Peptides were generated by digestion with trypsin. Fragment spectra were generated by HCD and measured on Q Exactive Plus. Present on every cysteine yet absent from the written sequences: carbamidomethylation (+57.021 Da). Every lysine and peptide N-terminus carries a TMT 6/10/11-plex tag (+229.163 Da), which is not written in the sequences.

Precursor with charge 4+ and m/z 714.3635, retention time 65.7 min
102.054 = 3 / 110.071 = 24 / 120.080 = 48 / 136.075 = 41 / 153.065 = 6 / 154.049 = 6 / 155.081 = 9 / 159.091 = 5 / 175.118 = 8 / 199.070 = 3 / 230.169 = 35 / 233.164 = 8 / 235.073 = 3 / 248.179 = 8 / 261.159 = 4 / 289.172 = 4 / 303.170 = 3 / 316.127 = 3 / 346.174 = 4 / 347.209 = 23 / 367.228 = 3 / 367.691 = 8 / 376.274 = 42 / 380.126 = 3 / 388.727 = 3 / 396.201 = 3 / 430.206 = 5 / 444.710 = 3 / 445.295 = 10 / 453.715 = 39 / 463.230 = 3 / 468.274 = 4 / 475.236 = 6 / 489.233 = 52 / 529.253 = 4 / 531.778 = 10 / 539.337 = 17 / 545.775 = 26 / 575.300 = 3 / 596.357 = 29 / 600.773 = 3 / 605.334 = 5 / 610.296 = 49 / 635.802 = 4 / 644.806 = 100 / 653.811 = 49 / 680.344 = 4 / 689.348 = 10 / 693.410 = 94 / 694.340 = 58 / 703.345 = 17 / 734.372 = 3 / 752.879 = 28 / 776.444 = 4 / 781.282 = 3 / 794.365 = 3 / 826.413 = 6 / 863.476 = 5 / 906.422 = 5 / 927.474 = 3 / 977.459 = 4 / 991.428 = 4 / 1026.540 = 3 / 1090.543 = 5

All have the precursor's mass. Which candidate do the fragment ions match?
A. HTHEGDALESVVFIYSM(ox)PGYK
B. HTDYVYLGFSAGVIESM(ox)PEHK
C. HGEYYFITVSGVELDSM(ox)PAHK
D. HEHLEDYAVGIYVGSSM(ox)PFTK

Candidate A: HTHEGDALESVVFIYSM(ox)PGYK.

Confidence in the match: 0.99
Fragment matches: 102.05 = imm E, 110.07 = imm H, 120.08 = imm F, 136.08 = imm Y, 155.08 = internal PG, 230.17 = tag ion, 233.16 = internal FI-CO, 235.07 = internal SM(ox), 261.16 = internal FI, 303.17 = b3^2+, 347.21 = y4^2+, 367.23 = b1, 367.69 = b4^2+, 376.27 = y1, 396.20 = b5^2+, 444.71 = b6-H2O^2+, 453.72 = b6^2+, 468.27 = b2, 489.23 = b7^2+, 539.34 = y2, 545.78 = b8^2+, 596.36 = y3, 605.33 = b3, 610.30 = b9^2+, 644.81 = b10-H2O^2+, 653.81 = b10^2+, 693.41 = y4, 694.34 = b11-H2O^2+, 703.35 = b11^2+, 734.37 = b4, 752.88 = b12^2+, 776.44 = y5-CH4SO, 826.41 = b13^2+, 863.48 = y6-CH4SO, 906.42 = b6, 927.47 = y6, 977.46 = b7, 1026.54 = y7-CH4SO, 1090.54 = b8